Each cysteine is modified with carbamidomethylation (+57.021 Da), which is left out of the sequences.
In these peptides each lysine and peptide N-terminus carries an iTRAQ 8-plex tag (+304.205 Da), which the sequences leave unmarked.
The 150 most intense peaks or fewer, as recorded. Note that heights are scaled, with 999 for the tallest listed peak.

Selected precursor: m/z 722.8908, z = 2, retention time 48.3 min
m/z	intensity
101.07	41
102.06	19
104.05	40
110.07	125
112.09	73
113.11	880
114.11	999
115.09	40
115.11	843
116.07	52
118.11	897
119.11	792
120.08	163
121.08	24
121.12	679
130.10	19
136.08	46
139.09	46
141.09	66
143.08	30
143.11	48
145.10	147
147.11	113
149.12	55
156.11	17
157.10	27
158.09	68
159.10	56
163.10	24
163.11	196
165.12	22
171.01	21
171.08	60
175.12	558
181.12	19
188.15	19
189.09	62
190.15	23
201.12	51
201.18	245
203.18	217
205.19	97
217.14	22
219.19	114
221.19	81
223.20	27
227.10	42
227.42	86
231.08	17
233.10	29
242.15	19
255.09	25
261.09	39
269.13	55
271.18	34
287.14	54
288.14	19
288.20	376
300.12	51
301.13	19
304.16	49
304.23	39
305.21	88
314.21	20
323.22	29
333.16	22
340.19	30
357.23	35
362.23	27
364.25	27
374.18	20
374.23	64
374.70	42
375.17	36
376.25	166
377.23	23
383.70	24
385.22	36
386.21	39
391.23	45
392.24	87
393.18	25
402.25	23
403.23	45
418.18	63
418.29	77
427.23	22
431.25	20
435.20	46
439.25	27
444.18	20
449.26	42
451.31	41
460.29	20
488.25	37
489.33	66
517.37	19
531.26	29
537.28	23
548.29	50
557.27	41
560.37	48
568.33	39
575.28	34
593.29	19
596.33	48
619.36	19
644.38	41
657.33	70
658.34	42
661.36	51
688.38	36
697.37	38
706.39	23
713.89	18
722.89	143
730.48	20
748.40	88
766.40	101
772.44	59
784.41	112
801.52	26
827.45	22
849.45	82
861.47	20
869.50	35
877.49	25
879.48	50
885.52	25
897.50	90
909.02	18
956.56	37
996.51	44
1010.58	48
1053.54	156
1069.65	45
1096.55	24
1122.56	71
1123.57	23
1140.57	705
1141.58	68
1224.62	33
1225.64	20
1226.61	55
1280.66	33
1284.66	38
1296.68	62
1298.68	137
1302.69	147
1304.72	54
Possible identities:
1. SGFTSLLMER: near certain
Modified residues: only the fixed ones | Monoisotopic mass: 1443.7699 Da | Precursor error: -1.9 ppm | Matched intensity: 54% | Cleavages seen: 9 of 9 | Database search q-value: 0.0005 | Observed mass: 1443.767 Da
Peak assignments: 102.06 = imm E; 104.05 = imm M; 112.09 = imm R-NH3; 113.11 = reporter; 114.11 = reporter; 115.11 = reporter; 118.11 = reporter; 119.11 = reporter; 121.12 = reporter; 158.09 = y1-NH3+; 175.12 = y1+; 287.14 = y2-NH3+; 288.14 = y2-NH3+ M+1; 304.16 = y2+; 305.21 = cleaved tag; 314.21 = SLL internal; 364.25 = a1+; 374.70 = y6++; 392.24 = b1+; 393.18 = GFTS internal; 418.18 = y3-NH3+; 431.25 = b2-H2O+; 435.20 = y3+; 449.26 = b2+; 531.26 = y4-NH3+; 548.29 = y4+; 568.33 = a3+; 596.33 = b3+; 661.36 = y5+; 697.37 = b4+; 713.89 = parent-H2O++; 722.89 = parent++; 748.40 = y6+; 766.40 = b5-H2O+; 784.41 = b5+; 849.45 = y7+; 869.50 = a6+; 879.48 = b6-H2O+; 897.50 = b6+; 996.51 = y8+; 1010.58 = b7+; 1053.54 = y9+

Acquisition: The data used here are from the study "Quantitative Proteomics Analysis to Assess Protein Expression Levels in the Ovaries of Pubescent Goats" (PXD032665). The biological material was derived from Capra hircus. Sample conditions: strain: Anhui white goat; material: ovary; itraq mix: prepubertal and pubertal ovaries. The peptides result from digestion with trypsin. Instrument of acquisition: Q Exactive HF.